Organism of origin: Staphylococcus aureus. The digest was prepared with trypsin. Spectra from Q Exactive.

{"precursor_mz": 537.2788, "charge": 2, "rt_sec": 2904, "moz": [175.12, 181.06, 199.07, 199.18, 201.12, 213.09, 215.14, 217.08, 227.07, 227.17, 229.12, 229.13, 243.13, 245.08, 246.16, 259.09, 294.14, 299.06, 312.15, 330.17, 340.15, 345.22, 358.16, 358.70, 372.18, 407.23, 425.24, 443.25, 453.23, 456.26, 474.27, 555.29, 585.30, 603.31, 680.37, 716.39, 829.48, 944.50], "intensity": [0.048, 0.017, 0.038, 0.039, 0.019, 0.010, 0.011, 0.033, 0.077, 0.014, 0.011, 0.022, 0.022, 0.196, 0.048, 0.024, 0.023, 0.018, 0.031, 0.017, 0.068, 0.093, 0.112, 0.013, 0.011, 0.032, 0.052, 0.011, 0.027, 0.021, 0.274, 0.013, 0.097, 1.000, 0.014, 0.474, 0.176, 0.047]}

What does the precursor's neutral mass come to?
Multiplying (m/z − 1.00728) by 2 gives a neutral mass of 1072.543 Da.

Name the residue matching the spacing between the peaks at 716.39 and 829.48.
For a gap of 113.09, the match is leucine or isoleucine (L/I), with residue mass 113.08.

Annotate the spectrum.
y1 +R at 175.12, y2 +A at 246.16, y3 +V at 345.22, y4 +E at 474.27, y5 +E at 603.31, y6 +I at 716.39, y6(2+) at 358.70, y7 +L at 829.48, y8 +D at 944.50, b2 +ED at 245.08, b3 +L at 358.16, y2-NH3 at 229.13, y4-H2O at 456.26, y5-H2O at 585.30, b2-H2O at 227.07, b3-H2O at 340.15, b4-H2O at 453.23, a2 at 217.08, a3 at 330.17, LI-CO internal at 199.18, DL-CO internal at 201.12, IE-CO internal at 215.14, LI internal at 227.17, DL internal at 229.12, IE internal at 243.13, EE internal at 259.09, IEE internal at 372.18

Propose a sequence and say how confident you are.
* EDLIEEVAR (99%)

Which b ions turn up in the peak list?
b2 and b3.

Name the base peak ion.
The identity of the m/z 603.31 peak is y5: the last 5 residues (EEVAR), charge 1+.